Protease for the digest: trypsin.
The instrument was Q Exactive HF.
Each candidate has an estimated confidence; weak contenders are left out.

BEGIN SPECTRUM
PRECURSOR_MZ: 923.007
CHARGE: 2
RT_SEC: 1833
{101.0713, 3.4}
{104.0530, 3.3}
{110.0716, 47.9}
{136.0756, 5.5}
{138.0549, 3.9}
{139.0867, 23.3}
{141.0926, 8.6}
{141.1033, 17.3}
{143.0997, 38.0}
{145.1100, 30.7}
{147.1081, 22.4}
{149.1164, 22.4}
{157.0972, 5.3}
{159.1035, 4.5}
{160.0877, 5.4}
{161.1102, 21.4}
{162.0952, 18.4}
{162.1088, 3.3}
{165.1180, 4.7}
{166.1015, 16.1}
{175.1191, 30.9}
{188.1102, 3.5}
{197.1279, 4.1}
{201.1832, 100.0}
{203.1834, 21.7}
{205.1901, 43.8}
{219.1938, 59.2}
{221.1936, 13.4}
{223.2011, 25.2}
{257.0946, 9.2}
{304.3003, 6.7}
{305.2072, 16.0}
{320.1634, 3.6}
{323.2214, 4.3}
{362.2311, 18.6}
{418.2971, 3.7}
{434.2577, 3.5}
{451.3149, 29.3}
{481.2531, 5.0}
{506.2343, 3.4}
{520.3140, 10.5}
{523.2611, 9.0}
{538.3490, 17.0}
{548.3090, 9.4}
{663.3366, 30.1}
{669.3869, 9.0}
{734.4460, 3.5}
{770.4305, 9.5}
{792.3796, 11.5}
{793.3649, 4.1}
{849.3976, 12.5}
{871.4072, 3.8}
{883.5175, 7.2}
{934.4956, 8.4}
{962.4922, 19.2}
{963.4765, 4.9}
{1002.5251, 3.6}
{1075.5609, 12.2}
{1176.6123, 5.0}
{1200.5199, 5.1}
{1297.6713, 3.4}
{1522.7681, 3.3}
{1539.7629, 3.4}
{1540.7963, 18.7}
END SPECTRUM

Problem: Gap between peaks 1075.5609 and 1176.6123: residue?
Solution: Observed difference: 101.0514. Matching residue: threonine (T). Residue mass: 101.0477.

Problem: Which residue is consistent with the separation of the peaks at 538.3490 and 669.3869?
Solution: gap=131.0379; residue=methionine (M); residue mass=131.0405

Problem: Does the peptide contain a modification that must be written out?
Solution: Yes, an iTRAQ 8-plex tag on the N-terminus and an iTRAQ 8-plex tag on K11.

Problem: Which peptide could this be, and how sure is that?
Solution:
1) (itraq8)-GWDEGLLTMSK(itraq8) | 99%

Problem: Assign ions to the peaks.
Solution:
m/z 451.3149: y1
m/z 538.3490: y2
m/z 669.3869: y3
m/z 770.4305: y4
m/z 883.5175: y5
m/z 362.2311: b1
m/z 548.3090: b2
m/z 663.3366: b3
m/z 792.3796: b4
m/z 849.3976: b5
m/z 1075.5609: b7
m/z 1176.6123: b8
m/z 520.3140: a2
m/z 104.0530: M immonium

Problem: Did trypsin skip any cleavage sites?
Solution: Zero.

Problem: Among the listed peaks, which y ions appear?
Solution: y1, y2, y3, y4 and y5.

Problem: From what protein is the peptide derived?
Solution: peptidylprolyl isomerase (A0A3Q1G2M2), residues 171 to 181 (shared; other genes: 1).

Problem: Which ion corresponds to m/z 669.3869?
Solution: For m/z 669.3869, the assignment is y3: the last 3 residues (MSK), charge 1+.